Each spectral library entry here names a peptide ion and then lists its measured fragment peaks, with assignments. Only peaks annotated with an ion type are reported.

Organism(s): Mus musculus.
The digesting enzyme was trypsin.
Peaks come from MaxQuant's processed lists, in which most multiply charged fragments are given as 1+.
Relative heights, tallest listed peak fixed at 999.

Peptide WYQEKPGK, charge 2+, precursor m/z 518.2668
101.071 179 immonium Q
129.102 912 y1-H2O
130.086 264 y1-NH3
136.076 668 immonium Y
147.113 402 y1
159.092 999 immonium W
292.130 136 internal-YQ
301.187 758 y3
322.155 668 a2
429.280 229 y4
558.331 136 y5
668.378 155 y6-H2O
669.360 406 y6-NH3
686.386 388 y6
849.448 616 y7
Chance of being right: 0.99